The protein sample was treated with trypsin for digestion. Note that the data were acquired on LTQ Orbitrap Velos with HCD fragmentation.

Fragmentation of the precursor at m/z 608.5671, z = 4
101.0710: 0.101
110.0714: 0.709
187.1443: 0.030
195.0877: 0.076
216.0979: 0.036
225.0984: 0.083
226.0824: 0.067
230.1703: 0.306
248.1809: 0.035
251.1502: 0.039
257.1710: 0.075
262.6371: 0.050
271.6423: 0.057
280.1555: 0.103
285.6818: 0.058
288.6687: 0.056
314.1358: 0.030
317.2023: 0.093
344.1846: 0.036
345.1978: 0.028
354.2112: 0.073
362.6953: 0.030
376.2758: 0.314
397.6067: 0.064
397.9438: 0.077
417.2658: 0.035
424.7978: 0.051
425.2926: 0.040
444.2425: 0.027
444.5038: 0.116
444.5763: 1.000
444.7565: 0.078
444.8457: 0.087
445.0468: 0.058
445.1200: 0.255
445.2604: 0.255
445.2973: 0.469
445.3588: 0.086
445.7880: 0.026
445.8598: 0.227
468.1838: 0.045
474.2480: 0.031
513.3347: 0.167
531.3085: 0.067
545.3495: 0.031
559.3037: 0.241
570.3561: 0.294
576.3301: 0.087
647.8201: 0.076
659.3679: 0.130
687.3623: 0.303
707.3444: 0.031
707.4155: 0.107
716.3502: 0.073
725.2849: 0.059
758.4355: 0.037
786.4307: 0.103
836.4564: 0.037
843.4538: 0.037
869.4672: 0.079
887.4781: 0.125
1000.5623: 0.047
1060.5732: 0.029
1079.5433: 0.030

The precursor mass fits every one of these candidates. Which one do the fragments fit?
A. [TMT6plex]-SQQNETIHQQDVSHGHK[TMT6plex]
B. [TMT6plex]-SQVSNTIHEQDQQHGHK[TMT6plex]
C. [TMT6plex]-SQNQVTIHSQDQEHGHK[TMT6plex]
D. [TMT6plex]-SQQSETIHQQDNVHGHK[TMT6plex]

C, peptide [TMT6plex]-SQNQVTIHSQDQEHGHK[TMT6plex]. The number of matched b and y ions is 10 for A, 9 for B, 18 for C and 9 for D.

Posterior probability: 0.99
Fragment annotation: y1 = 376.2758; y2 = 513.3347; y2^2 = 257.1710; y3 = 570.3561; y3^2 = 285.6818; y4 = 707.4155; y4^2 = 354.2112; y5 = 836.4564; y7 = 1079.5433; y9^2 = 647.8201; y10^2 = 716.3502; b1 = 317.2023; b2 = 445.2604; b3 = 559.3037; b4 = 687.3623; b5 = 786.4307; b6 = 887.4781; b7 = 1000.5623; y6-17^2 = 474.2480; y10-18^2 = 707.3444; b6-18 = 869.4672; a2 = 417.2658; a3 = 531.3085; a4 = 659.3679; a5 = 758.4355; int HG = 195.0877; int SQ = 216.0979; int HS = 225.0984; int IH = 251.1502; int HSQD = 468.1838; immonium Q = 101.0710; immonium H = 110.0714; whole tag = 230.1703